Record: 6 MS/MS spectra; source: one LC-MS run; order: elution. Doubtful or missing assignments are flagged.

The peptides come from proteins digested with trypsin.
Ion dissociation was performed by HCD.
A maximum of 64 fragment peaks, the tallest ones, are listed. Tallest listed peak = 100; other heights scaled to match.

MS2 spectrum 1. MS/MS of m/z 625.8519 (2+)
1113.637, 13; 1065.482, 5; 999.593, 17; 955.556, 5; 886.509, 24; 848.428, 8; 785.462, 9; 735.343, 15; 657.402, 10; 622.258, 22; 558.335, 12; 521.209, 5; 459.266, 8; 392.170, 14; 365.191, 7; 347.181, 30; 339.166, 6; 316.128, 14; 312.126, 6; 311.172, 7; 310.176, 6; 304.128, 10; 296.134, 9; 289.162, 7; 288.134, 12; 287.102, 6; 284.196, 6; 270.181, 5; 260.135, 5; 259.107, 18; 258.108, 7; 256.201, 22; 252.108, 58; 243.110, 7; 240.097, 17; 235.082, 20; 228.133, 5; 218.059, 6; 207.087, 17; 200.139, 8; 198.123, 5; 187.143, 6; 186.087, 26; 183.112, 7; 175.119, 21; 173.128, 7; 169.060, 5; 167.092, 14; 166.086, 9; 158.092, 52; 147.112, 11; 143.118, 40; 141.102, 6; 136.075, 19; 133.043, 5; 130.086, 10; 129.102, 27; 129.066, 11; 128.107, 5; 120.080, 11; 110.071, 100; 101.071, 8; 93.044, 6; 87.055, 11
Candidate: HNITQVVAVGGR
Confidence: 99%
Chemical formula: C53H91N19O16
Monoisotopic mass: 1249.6891 Da
Mass error: +0.1 ppm
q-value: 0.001
Peptide ends: one end was not made by the enzyme
Explained peaks: {"immonium N": 87.055, "immonium Q": 101.071, "immonium H": 110.071, "y1-NH3": 158.092, "y1": 175.119, "int. NI-CO": 200.139, "int. NI": 228.133, "b2-NH3": 235.082, "b2": 252.108, "int. VVA": 270.181, "y3": 289.162, "b3": 365.191, "y5": 459.266, "y6": 558.335, "y7": 657.402, "y8": 785.462, "y9": 886.509, "y10": 999.593, "y11": 1113.637}

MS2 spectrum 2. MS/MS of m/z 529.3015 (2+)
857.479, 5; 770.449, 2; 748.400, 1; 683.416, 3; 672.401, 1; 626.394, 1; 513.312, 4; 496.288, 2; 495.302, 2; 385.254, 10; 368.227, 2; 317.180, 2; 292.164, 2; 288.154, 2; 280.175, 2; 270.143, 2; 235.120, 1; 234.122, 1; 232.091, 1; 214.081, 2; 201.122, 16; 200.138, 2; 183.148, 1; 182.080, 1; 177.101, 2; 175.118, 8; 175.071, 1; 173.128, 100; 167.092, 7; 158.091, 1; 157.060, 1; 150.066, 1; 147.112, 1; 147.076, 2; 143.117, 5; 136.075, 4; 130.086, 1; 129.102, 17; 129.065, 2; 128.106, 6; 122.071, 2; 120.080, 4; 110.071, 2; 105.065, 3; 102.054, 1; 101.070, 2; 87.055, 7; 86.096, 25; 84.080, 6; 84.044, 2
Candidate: SISSGIQPIR
Confidence: 99%
Chemical formula: C45H80N14O15
Monoisotopic mass: 1056.5928 Da
Mass error: -4.1 ppm
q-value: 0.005
Peptide ends: one end was not made by the enzyme
Explained peaks: {"immonium Q-NH3": 84.044, "immonium L/I": 86.096, "immonium Q": 101.070, "int. SS-CO": 147.076, "int. SS-H2O": 157.060, "y1-NH3": 158.091, "a2": 173.128, "int. SS": 175.071, "y1": 175.118, "b2": 201.122, "int. SSG-H2O": 214.081, "int. SSG": 232.091, "b3-H2O": 270.143, "b3": 288.154, "y3-NH3": 368.227, "y3": 385.254, "y4-H2O": 495.302, "y4-NH3": 496.288, "y4": 513.312, "y5": 626.394, "y6": 683.416, "y7": 770.449, "y8": 857.479}

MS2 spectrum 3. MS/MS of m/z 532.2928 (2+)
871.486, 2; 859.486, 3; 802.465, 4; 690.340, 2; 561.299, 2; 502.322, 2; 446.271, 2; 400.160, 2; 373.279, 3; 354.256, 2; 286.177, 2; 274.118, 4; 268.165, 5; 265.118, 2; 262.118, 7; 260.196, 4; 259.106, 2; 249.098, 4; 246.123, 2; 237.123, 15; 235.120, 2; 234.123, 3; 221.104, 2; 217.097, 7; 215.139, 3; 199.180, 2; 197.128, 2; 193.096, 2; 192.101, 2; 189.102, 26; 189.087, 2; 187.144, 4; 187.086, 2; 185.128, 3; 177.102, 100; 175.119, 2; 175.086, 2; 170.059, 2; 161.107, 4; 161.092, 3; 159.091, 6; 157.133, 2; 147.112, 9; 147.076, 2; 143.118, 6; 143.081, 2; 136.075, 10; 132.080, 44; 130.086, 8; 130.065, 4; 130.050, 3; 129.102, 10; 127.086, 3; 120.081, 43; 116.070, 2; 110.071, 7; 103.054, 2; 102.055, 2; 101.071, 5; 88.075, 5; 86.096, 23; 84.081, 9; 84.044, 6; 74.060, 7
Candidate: (+57.02)-FGGGSVELLK
Confidence: 65%
Explained peaks: {"immonium E-H2O": 84.044, "immonium K-NH3": 84.081, "immonium L/I": 86.096, "immonium E": 102.055, "immonium F": 120.081, "y1-H2O": 129.102, "y1-NH3": 130.086, "y1": 147.112, "a1": 177.102, "a2": 234.123, "y2": 260.196, "b2": 262.118, "y3": 373.279, "y4": 502.322, "y8": 802.465, "y9": 859.486}

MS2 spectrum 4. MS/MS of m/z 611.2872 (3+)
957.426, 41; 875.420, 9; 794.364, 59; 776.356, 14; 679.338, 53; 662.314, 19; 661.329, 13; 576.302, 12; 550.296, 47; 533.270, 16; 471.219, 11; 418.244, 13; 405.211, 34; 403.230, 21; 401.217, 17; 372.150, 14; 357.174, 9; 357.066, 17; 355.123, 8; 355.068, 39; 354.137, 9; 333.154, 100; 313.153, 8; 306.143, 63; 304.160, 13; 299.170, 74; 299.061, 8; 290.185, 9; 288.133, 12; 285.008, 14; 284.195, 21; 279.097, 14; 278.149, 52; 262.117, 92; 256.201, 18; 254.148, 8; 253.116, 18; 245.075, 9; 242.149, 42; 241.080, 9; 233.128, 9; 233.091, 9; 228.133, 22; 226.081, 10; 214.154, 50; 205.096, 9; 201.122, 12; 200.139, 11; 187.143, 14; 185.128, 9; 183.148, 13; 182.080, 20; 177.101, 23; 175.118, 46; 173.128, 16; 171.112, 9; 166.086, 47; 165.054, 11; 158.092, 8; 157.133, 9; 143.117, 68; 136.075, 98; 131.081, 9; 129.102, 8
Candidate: (+57.02)-TFVQENVYDEFVER
Confidence: 70%
Explained peaks: {"a1": 131.081, "immonium Y": 136.075, "y1-NH3": 158.092, "y1": 175.118, "a2": 278.149, "b2-H2O": 288.133, "y2": 304.160, "b2": 306.143, "int. QEN-H2O": 354.137, "int. VQE": 357.174, "int. QEN": 372.150, "y3": 403.230, "b3": 405.211, "int. VQEN": 471.219, "b4": 533.270, "y4": 550.296, "y5-H2O": 661.329, "b5": 662.314, "y5": 679.338, "b6": 776.356, "y6": 794.364, "b7": 875.420, "y7": 957.426}

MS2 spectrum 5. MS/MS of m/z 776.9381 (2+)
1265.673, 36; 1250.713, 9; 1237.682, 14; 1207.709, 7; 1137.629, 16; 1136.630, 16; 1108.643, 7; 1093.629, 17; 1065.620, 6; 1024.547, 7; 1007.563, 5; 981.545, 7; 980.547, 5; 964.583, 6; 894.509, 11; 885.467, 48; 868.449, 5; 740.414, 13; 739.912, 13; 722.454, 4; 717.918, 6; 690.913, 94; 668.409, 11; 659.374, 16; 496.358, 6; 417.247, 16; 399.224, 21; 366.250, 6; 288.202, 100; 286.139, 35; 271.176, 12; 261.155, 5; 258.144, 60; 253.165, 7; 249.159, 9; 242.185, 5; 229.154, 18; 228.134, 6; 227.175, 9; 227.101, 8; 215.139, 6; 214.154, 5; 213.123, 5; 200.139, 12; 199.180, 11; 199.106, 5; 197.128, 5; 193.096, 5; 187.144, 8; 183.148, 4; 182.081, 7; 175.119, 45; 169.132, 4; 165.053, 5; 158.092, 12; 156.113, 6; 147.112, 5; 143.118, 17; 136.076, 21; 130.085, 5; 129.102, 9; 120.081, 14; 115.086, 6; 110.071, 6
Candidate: (+57.02)-DILLRPELEELR
Confidence: 90%
Chemical formula: C68H117N19O22
Monoisotopic mass: 1551.8621 Da
Mass error: -0.3 ppm
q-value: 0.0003
Explained peaks: {"y1-NH3": 158.092, "y1": 175.119, "int. PE-CO": 199.106, "int. IL-CO": 199.180, "int. PE": 227.101, "int. IL": 227.175, "a2": 258.144, "y2-NH3": 271.176, "b2": 286.139, "y2": 288.202, "b3": 399.224, "y3": 417.247, "int. ILLR": 496.358, "y5": 659.374, "b5": 668.409, "y11++": 690.913, "y7": 885.467, "b7": 894.509, "y8-NH3": 1024.547, "b9": 1136.630, "y9-NH3": 1137.629, "a10": 1237.682, "y10-NH3": 1250.713, "b10": 1265.673}

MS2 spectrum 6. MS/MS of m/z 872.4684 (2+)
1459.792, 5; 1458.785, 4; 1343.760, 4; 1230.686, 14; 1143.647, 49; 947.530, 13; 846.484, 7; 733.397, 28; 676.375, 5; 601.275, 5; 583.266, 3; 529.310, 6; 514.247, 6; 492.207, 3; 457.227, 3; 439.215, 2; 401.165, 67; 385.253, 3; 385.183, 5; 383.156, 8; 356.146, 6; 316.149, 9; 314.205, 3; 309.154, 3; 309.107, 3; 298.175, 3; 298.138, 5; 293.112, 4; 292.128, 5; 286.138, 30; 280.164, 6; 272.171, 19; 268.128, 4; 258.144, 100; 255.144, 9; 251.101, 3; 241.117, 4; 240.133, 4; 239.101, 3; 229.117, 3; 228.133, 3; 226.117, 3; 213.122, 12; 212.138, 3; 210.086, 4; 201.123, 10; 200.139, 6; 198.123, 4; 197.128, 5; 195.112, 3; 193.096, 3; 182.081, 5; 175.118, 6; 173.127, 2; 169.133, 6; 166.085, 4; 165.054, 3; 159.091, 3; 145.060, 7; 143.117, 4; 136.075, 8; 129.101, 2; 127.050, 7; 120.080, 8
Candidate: (+57.02)-DIDLSPVTIGFGSIPR
Confidence: 65%
Explained peaks: {"immonium F": 120.080, "a1": 145.060, "int. PV-CO": 169.133, "int. LS-CO": 173.127, "y1": 175.118, "int. PV": 197.128, "int. LS": 201.123, "int. ID": 229.117, "y2-NH3": 255.144, "a2": 258.144, "b2-H2O": 268.128, "y2": 272.171, "int. LSP-H2O": 280.164, "b2": 286.138, "int. FGS": 292.128, "int. DLS-H2O": 298.138, "int. LSP": 298.175, "int. VTI": 314.205, "int. DLS": 316.149, "b3-H2O": 383.156, "y3": 385.253, "b3": 401.165, "b4": 514.247, "y5": 529.310, "b5-H2O": 583.266, "b5": 601.275, "y6": 676.375, "y7": 733.397, "y8": 846.484, "y9": 947.530, "y11": 1143.647, "y12": 1230.686, "y13": 1343.760, "y14": 1458.785, "y14 iso1": 1459.792}